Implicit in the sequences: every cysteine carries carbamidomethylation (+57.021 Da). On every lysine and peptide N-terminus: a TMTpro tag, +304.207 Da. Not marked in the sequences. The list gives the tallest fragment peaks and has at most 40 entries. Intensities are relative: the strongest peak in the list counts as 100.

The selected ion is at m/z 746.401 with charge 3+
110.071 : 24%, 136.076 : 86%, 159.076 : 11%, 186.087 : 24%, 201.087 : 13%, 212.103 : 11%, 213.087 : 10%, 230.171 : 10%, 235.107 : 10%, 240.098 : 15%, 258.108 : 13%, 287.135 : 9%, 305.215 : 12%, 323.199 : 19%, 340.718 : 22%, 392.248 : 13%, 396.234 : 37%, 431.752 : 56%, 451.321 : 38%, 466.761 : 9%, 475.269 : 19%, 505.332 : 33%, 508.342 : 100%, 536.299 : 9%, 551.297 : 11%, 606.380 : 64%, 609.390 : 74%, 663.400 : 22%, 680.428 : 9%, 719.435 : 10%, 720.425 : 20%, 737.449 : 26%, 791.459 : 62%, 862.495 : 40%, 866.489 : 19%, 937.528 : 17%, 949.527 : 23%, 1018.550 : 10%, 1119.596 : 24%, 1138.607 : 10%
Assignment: SLTGQASSTYAEQTGK [99%]
Mods: only the fixed ones | Formula: C83[13C]14H159N21[15N]4O34 | Matched intensity: 76% | Protein's organism: Homo sapiens | Residues whose order the peaks leave open: S8-Y10
Peak labels:
110.071 : 24% <?>, 136.076 : 86% <imm. Y>, 159.076 : 11% <int(TG)>, 186.087 : 24% <int(GQ)>, 201.087 : 13% <int(AE)>, 212.103 : 11% <?>, 213.087 : 10% <?>, 230.171 : 10% <?>, 235.107 : 10% <int(YA)>, 240.098 : 15% <int(EQ-H2O)>, 258.108 : 13% <int(EQ)>, 287.135 : 9% <int(TGQ)>, 305.215 : 12% <intact tag>, 323.199 : 19% <?>, 340.718 : 22% <?>, 392.248 : 13% <b1>, 396.234 : 37% <?>, 431.752 : 56% <?>, 451.321 : 38% <y1>, 466.761 : 9% <?>, 475.269 : 19% <?>, 505.332 : 33% <b2>, 508.342 : 100% <y2>, 536.299 : 9% <?>, 551.297 : 11% <?>, 606.380 : 64% <b3>, 609.390 : 74% <y3>, 663.400 : 22% <b4>, 680.428 : 9% <?>, 719.435 : 10% <y4-H2O>, 720.425 : 20% <y4-NH3>, 737.449 : 26% <y4>, 791.459 : 62% <b5>, 862.495 : 40% <b6>, 866.489 : 19% <y5>, 937.528 : 17% <y6>, 949.527 : 23% <b7>, 1018.550 : 10% <b8-H2O>, 1119.596 : 24% <b9-H2O>, 1138.607 : 10% <?>

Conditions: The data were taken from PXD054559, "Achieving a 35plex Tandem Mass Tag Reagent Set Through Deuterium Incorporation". Origin (species): Homo sapiens. Experimental condition: material: cells. The enzyme used for digestion was trypsin. Note that fragmentation was by HCD.